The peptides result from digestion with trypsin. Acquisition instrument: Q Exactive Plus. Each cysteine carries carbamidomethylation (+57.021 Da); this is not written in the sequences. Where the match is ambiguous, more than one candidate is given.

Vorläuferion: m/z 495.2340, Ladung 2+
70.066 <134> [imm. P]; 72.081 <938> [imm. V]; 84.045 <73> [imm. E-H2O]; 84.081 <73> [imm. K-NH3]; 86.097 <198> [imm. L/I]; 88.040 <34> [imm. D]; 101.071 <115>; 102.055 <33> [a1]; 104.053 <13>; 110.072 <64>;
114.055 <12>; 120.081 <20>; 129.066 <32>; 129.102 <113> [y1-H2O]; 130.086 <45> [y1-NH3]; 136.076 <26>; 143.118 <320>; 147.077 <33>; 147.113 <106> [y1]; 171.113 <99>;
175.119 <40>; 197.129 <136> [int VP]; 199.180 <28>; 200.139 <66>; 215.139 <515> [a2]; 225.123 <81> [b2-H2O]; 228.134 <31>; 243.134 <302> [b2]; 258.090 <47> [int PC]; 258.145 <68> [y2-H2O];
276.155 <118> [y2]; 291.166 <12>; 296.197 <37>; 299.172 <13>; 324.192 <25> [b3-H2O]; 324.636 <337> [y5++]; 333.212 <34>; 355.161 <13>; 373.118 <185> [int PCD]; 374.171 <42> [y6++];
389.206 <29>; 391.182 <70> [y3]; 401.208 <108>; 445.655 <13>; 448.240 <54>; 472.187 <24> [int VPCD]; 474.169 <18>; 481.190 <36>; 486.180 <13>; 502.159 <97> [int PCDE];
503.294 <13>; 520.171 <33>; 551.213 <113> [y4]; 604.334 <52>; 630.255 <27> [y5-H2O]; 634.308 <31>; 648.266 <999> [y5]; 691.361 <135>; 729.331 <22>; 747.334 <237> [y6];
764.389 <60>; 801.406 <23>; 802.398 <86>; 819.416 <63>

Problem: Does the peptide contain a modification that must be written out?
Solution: Modifications to report: none.

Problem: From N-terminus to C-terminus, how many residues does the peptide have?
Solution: 8 residues in total.

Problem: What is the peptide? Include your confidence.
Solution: EIVPCDEK (high)

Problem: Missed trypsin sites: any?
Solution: Zero.

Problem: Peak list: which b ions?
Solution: b2.